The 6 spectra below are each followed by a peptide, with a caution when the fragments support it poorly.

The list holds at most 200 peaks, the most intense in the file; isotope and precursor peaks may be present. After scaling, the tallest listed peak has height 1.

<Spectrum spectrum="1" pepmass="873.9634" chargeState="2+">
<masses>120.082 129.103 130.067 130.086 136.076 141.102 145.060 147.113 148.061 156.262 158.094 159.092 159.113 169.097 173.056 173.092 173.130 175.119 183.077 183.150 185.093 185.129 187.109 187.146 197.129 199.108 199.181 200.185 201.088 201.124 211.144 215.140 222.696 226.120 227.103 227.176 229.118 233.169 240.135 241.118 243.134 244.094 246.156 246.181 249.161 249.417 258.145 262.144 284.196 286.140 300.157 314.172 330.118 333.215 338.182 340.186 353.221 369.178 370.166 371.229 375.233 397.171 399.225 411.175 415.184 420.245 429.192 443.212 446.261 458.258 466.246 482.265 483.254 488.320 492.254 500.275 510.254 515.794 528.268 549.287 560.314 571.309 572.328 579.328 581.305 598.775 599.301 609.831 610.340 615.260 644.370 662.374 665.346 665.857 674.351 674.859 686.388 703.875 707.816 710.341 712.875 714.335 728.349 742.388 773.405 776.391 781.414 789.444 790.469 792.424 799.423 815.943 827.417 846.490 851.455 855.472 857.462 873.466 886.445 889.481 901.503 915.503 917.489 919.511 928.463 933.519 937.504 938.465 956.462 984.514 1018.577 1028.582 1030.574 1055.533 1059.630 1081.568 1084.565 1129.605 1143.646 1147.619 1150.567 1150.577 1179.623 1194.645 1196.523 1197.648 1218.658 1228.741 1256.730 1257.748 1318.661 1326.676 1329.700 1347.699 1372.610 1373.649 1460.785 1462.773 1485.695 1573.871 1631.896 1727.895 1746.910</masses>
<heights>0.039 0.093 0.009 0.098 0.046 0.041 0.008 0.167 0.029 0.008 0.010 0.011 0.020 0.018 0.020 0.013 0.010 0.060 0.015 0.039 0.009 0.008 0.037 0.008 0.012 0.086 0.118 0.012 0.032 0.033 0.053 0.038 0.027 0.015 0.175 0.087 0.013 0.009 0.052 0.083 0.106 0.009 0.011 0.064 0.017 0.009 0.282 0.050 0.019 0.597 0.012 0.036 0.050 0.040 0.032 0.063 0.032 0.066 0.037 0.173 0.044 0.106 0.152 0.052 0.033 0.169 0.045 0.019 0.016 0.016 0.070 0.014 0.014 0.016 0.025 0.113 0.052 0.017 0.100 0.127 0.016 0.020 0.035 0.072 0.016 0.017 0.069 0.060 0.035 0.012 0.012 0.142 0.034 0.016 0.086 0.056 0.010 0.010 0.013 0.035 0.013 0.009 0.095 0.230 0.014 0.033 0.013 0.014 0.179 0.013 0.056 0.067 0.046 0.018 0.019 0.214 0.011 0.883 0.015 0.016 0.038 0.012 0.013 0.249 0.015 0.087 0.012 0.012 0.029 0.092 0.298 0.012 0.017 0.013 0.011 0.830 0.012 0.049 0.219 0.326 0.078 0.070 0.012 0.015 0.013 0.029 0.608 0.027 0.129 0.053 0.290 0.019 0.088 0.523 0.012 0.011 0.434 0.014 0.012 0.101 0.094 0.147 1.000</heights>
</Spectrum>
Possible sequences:
* N[+0.9840]GLLEAEVEKLESSVK isolated at M+1 (good, 90%)
Monoisotopic mass: 1744.9095 Da; Cleavages seen: 15 of 15; Protein's organism: Verticillium dahliae
Interpreted peaks:
- y1, 147.113
- y2, 246.181
- y3, 333.215
- y4, 420.245
- y5, 549.287
- y6, 662.374
- y7, 790.469
- y8, 919.511
- y9, 1018.577
- y10, 1147.619
- y11, 1218.658
- y11^2+, 609.831
- y12, 1347.699
- y12^2+, 674.351
- y13, 1460.785
- y14, 1573.871
- y15^2+, 815.943
- b2, 173.056
- b3, 286.140
- b4, 399.225
- b5, 528.268
- b6, 599.301
- b7, 728.349
- b8, 827.417
- b9, 956.462
- b10, 1084.565
- b11, 1197.648
- b12, 1326.676
- y1-H2O, 129.103
- y1-NH3, 130.086
- y6-H2O, 644.370
- y8-H2O, 901.503
- y10-H2O, 1129.605
- y12-H2O, 1329.700
- y12-H2O^2+, 665.346
- b5-H2O, 510.254
- b7-H2O, 710.341
- b11-H2O, 1179.623
- a2, 145.060
- a3, 258.145
- a4, 371.229
- a5, 500.275
- a6, 571.309
- a8, 799.423
- a9, 928.463
- precursor^2+, 873.466
- internal SV-CO, 159.113
- internal SV-H2O, 169.097
- internal EA-CO, 173.092
- internal EA-H2O, 183.077
- internal SV, 187.109
- internal LL-CO, 199.181
- internal EA, 201.088
- internal EV-CO, 201.124
- internal LE-CO, 215.140
- internal LL, 227.176
- internal EV, 229.118
- internal LE, 243.134
- internal GLL, 284.196
- internal AEV, 300.157
- internal LEA, 314.172
- internal LEAE, 443.212
- internal KLES, 458.258
- internal LL-CO iso1, 200.185
- y12^2+ iso1, 674.859

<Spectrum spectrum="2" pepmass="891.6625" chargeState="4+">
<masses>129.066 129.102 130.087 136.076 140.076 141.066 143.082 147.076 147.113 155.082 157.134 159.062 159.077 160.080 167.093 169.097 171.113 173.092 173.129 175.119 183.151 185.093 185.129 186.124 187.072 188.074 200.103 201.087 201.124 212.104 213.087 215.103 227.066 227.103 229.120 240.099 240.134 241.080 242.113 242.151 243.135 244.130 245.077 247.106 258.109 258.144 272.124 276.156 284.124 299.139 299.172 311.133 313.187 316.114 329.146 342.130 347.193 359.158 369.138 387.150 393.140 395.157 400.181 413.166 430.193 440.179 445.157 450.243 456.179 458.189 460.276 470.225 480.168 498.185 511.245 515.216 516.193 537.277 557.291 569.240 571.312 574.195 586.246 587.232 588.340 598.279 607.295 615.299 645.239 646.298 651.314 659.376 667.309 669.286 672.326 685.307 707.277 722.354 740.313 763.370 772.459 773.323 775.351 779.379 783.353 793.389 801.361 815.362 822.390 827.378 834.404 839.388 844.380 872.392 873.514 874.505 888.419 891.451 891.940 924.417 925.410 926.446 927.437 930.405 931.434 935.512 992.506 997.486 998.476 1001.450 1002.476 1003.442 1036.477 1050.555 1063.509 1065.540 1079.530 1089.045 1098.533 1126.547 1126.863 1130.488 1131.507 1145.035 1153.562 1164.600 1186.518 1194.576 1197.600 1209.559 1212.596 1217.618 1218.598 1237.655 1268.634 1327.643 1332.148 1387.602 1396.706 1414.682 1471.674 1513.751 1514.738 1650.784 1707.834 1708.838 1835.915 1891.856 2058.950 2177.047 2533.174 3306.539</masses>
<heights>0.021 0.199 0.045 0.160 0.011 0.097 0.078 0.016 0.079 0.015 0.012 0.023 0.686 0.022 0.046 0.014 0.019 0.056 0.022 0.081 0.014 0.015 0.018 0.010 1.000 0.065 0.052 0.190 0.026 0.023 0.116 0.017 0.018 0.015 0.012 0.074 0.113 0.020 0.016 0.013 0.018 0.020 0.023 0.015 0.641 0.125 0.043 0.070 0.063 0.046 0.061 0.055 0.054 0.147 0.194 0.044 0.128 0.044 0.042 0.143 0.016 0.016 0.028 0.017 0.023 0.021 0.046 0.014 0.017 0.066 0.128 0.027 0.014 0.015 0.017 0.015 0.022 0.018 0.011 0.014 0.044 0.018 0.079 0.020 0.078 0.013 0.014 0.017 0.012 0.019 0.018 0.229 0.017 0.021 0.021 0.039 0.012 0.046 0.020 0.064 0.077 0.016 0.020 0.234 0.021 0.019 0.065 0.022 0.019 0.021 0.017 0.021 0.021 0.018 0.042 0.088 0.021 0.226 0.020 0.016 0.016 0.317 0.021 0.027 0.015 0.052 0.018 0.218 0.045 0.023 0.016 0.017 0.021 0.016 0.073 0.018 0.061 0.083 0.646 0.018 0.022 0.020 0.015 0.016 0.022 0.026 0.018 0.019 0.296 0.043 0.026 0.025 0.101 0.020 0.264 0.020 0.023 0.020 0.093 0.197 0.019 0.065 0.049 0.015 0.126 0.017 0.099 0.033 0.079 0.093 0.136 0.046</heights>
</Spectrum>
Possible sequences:
* DAAAEDAEEKVEEPEDKH[+57.0215]VSYNDYLAQLAEK (fair, 65%)
Interpreted peaks:
- y1, 147.113
- y2, 276.156
- y3, 347.193
- y4, 460.276
- y5, 588.340
- y6, 659.376
- y7, 772.459
- y8, 935.512
- y9, 1050.555
- y10, 1164.600
- y11, 1327.643
- y12, 1414.682
- y13, 1513.751
- y14, 1707.834
- y15, 1835.915
- y18, 2177.047
- y18^2+, 1089.045
- y19^2+, 1153.562
- y28, 3306.539
- y29^3+, 1126.547
- b2, 187.072
- b3, 258.109
- b4, 329.146
- b5, 458.189
- b13, 1387.602
- y1-H2O, 129.102
- y1-NH3, 130.087
- y2-H2O, 258.144
- y5-NH3, 571.312
- y19-NH3^2+, 1145.035
- y20-NH3^2+, 1209.559
- b3-H2O, 240.099
- b4-H2O, 311.133
- b5-H2O, 440.179
- a2, 159.077
- a5, 430.193
- internal AA, 143.082
- internal LA-CO, 157.134
- internal AE-CO, 173.092
- internal LA, 185.129
- internal AQ, 200.103
- internal AE, 201.087
- internal VE-CO, 201.124
- internal ED-H2O, 227.066
- internal EP, 227.103
- internal VE, 229.120
- internal QL, 242.151
- internal DK, 244.130
- internal ED, 245.077
- internal AAE, 272.124
- internal LAQ, 313.187
- internal AED, 316.114
- internal PED, 342.130
- internal AAED, 387.150
- internal YND, 393.140
- internal EDAE, 445.157
- internal PEDK, 470.225
- internal DKH[+57.0215]V, 537.277
- internal PEDKH[+57.0215]V, 763.370
- immonium Y, 136.076
- a2 iso1, 160.080
- b2 iso1, 188.074
- y14 iso1, 1708.838

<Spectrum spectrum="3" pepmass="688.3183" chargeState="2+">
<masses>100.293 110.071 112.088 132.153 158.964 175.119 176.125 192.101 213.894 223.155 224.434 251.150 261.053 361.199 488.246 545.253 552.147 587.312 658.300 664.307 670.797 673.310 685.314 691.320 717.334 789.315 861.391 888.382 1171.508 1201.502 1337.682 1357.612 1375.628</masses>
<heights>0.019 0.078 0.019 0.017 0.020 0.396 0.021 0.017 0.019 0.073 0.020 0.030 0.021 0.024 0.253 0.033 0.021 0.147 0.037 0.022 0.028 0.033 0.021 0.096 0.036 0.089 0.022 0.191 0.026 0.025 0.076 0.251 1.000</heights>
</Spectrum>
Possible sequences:
* HIQKEDVPSER with a calcium ion in place of two protons (+37.947 Da) (unlocalised) (tentative, 40%)
Interpreted peaks:
- y1, 175.119
- y4, 488.246
- y5, 587.312
- b2, 251.150
- b6, 789.315
- b7, 888.382
- b10, 1201.502
- y6-NH3, 685.314
- b3-H2O, 361.199
- a2, 223.155
- precursor, 1375.628
- immonium H, 110.071
- immonium R-NH3, 112.088
- y1 iso1, 176.125

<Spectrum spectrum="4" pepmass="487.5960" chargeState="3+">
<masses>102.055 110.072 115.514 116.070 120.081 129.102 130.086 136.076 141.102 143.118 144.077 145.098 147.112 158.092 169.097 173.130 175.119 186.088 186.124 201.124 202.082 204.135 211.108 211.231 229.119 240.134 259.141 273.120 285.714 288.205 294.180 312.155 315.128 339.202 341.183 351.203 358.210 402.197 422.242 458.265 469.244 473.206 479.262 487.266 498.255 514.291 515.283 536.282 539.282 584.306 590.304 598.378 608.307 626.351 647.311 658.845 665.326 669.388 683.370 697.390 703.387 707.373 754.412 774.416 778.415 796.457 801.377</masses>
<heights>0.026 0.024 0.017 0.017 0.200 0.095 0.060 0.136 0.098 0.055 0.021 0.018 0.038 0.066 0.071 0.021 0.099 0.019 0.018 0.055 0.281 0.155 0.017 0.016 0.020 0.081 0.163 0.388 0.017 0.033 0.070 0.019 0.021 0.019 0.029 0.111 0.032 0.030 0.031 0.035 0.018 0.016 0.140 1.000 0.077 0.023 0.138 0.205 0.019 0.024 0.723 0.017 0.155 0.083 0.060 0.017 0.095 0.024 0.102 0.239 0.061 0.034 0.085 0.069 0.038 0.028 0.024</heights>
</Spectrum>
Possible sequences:
* [+57.0215]-KSEIPAAVEGGAFK (fair, 75%)
* K[+57.0215]SEIPAAVEGGAFK (speculative, 10%)
Protein's organism: Verticillium dahliae
Interpreted peaks (top candidate):
- y1, 147.112
- y2, 294.180
- y4, 422.242
- y5, 479.262
- y5^2+, 240.134
- y6, 608.307
- y7, 707.373
- y8, 778.415
- b1, 186.124
- b3, 402.197
- b4, 515.283
- b6, 683.370
- b7, 754.412
- b12^2+, 584.306
- y1-H2O, 129.102
- y1-NH3, 130.086
- y6-H2O, 590.304
- b4-NH3, 498.255
- internal GGA, 186.088
- internal EGGA, 315.128
- internal PAAV, 339.202
- immonium E, 102.055
- immonium F, 120.081

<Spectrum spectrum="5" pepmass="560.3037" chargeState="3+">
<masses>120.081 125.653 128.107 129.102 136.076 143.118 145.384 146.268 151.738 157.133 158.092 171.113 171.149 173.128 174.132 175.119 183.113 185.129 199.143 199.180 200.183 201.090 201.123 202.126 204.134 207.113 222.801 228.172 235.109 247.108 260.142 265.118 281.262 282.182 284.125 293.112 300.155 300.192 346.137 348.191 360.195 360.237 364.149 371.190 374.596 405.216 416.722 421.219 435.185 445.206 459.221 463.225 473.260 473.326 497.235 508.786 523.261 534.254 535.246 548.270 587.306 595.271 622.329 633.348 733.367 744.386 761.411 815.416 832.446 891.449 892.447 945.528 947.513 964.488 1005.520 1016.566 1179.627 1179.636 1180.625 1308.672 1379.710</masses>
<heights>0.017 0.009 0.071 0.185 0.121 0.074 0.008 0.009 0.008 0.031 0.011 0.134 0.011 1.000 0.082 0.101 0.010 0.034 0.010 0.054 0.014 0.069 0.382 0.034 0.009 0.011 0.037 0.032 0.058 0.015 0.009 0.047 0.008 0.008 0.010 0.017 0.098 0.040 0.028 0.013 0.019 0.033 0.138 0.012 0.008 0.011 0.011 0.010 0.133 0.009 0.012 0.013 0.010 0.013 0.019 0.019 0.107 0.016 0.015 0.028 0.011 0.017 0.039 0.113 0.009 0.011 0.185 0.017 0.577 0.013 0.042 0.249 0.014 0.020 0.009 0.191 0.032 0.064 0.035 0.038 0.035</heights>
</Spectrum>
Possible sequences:
* TVVAEYAIAQC[+57.0215]LK[+57.0215]R (good, 90%)
Monoisotopic mass: 1677.8872 Da; Precursor error: +1.2 ppm; Cleavages seen: 11 of 13
Interpreted peaks:
- y1, 175.119
- y2, 360.237
- y4, 633.348
- y5, 761.411
- y6, 832.446
- y6^2+, 416.722
- y7, 945.528
- y8, 1016.566
- y8^2+, 508.786
- y9, 1179.627
- y10, 1308.672
- y11, 1379.710
- b2, 201.123
- b3, 300.192
- y1-NH3, 158.092
- y5-NH3, 744.386
- y6-NH3, 815.416
- b2-H2O, 183.113
- b3-H2O, 282.182
- a2, 173.128
- internal VA-CO, 143.118
- internal AI-CO, 157.133
- internal VA, 171.113
- internal VV-CO, 171.149
- internal AI, 185.129
- internal VV, 199.143
- internal YA-CO, 207.113
- internal YA, 235.109
- internal EY-CO, 265.118
- internal EY, 293.112
- internal VAE, 300.155
- internal AEY-H2O, 346.137
- internal YAI, 348.191
- internal AEY, 364.149
- internal AEYA, 435.185
- immonium Y, 136.076
- a2 iso1, 174.132
- b2 iso1, 202.126
- y9 iso1, 1180.625

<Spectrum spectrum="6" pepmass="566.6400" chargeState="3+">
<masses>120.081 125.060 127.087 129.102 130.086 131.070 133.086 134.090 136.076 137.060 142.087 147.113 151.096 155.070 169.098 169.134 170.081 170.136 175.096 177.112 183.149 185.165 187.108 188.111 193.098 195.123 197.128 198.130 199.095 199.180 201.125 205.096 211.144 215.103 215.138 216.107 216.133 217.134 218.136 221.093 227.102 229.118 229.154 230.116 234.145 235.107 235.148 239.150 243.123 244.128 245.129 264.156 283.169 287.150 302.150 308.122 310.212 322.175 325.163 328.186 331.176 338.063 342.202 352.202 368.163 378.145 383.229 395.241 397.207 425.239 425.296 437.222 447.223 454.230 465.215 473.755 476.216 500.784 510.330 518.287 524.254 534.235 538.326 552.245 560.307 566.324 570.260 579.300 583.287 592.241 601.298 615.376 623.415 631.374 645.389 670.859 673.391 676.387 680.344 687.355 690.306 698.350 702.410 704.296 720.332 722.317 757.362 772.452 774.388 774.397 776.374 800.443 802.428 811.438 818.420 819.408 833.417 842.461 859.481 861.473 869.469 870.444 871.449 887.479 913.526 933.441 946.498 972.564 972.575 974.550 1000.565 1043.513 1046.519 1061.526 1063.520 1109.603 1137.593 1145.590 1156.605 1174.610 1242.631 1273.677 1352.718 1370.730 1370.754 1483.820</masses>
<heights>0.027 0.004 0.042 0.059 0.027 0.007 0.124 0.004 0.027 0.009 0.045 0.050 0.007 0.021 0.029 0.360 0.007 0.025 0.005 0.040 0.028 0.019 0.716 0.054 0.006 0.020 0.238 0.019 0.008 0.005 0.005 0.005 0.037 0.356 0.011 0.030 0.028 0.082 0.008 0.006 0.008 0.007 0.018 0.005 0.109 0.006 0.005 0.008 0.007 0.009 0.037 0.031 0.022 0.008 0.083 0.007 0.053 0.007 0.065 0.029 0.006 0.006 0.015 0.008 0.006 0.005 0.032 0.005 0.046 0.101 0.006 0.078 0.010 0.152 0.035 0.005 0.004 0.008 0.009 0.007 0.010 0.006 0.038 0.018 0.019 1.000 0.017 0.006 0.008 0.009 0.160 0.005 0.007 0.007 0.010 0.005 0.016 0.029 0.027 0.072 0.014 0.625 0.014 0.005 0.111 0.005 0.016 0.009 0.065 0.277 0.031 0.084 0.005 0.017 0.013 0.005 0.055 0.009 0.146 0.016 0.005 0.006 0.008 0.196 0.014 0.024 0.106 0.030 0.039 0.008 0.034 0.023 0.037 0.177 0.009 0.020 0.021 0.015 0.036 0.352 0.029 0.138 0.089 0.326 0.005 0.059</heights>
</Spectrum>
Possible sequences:
* DVIPVIDLLPFGYSK + a sodium ion in place of a proton (+21.982 Da) (site open) (good, 90%)
Protein's organism: Verticillium dahliae
Interpreted peaks:
- y1, 147.113
- y2, 234.145
- y3, 397.207
- y4, 454.230
- y5, 601.298
- y6, 698.350
- y7, 811.438
- y9, 1061.526
- y10, 1174.610
- y11, 1273.677
- y12, 1370.730
- y13, 1483.820
- b2, 215.103
- b3, 328.186
- b4, 425.239
- b7, 774.397
- b8, 887.479
- b9, 1000.565
- y1-H2O, 129.102
- y1-NH3, 130.086
- y2-H2O, 216.133
- y5-H2O, 583.287
- y6-H2O, 680.344
- y9-H2O, 1043.513
- y10-H2O, 1156.605
- y10-NH3^2+, 579.300
- y12-H2O, 1352.718
- b8-H2O, 869.469
- a2, 187.108
- a9, 972.575
- internal PV-CO, 169.134
- internal IP-CO, 183.149
- internal GY-CO, 193.098
- internal PV, 197.128
- internal FG, 205.096
- internal IP, 211.144
- internal PF-CO, 217.134
- internal GY, 221.093
- internal PF, 245.129
- internal PFG, 302.150
- internal GYS, 308.122
- internal VIP, 310.212
- internal FGY, 368.163
- internal PVID[+21.9819], 447.223
- internal PFGY, 465.215
- internal PFGYS, 552.245
- internal PVID[+21.9819]L, 560.307
- internal PVID[+21.9819]LL, 673.391
- immonium F, 120.081
- immonium Y, 136.076
- internal PV-CO iso1, 170.136
- a2 iso1, 188.111
- internal PV iso1, 198.130
- b2 iso1, 216.107
- internal PF-CO iso1, 218.136
- y2 iso1, 235.148

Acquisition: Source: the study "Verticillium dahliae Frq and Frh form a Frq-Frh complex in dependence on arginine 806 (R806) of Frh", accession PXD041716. The biological source of the sample is Verticillium dahliae JR2. The proteins had been digested by trypsin. Measured on Q Exactive HF. Charge deconvolution was applied to those fragments whose charge was readable.